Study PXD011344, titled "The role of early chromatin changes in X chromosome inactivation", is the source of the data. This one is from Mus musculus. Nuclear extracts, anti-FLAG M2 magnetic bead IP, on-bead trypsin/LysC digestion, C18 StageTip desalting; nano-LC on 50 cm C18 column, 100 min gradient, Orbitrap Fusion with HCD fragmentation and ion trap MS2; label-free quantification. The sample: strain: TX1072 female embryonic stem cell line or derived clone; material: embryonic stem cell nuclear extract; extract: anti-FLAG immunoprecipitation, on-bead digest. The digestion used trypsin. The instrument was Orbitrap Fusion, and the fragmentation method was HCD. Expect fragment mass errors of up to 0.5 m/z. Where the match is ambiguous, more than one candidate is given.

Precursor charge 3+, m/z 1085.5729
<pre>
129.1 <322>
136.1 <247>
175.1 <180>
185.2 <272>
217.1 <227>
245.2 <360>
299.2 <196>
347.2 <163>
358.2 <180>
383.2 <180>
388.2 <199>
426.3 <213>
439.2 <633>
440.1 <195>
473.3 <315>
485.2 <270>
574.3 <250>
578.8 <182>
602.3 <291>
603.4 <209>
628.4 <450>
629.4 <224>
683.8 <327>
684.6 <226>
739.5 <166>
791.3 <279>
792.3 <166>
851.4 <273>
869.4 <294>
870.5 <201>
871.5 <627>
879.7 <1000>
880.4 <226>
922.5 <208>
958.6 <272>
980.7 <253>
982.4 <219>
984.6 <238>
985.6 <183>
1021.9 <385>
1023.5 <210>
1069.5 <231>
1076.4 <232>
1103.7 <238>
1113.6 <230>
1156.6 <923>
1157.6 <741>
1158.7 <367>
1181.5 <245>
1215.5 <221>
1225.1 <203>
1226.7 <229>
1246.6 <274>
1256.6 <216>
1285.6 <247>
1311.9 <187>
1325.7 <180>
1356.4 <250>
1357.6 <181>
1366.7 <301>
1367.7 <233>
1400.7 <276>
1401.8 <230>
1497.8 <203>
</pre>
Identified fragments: 574.3 = y5, 871.5 = y8, 958.6 = y9, 1156.6 = y11, 578.8 = y11^2, 1285.6 = y12, 1400.7 = y13, 879.7 = y16^2, 299.2 = b3, 1113.6 = b11, 1226.7 = b12, 1497.8 = b15, 129.1 = y1-H2O, 1366.7 = b14-H2O, 1157.6 = y11+i, 1401.8 = y13+i
Top candidate: KVAPLATTEDSLASIPFIDEPTSPSIDLQAK - 90%
Modifications: none | Molecular formula: C145H236N34O50 | Monoisotopic mass: 3253.6970 Da | Error: -0.0 ppm | Matched intensity: 34% | Bonds covered: 10 of 30 | From protein: Rho GTPase-activating protein 23 (Arhgap23, Q69ZH9) | Organism: Mus musculus | Measured neutral mass: 3253.697 Da